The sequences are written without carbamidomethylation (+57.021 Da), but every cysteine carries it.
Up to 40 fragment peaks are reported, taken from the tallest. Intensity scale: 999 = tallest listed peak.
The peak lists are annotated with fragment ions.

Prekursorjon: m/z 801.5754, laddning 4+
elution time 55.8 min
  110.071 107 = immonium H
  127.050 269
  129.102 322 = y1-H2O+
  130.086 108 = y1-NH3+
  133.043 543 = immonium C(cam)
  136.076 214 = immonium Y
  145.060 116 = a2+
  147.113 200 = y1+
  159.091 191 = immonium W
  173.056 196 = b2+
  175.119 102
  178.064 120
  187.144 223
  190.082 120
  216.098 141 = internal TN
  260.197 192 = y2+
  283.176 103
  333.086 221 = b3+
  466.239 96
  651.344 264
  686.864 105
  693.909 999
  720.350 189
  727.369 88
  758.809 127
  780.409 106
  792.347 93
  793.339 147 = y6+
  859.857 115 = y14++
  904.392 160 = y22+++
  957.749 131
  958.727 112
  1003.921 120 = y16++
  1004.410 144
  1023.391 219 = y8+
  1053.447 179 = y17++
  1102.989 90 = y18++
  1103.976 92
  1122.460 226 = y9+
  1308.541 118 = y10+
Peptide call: GDCCTNYQVVCKGESHWVDDDCEEIK - 99%
Chemical formula: C130H195N37O50S4
Mass error: -0.4 ppm
Bond coverage: 13 of 25
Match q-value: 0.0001
Protein match: Autotaxin (ENPP2, Q13822)
Taxon: Homo sapiens
Neutral mass: 3202.272 Da

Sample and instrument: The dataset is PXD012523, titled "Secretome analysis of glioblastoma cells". Taxon: Homo sapiens. Conditions of this sample: strain: LN308 glioblastoma cell line; material: conditioned medium (secretome); medium: serum-free DMEM; extract: ethanol-precipitated proteins, tryptic digest. Proteolysis: trypsin. Acquired on Q Exactive with HCD.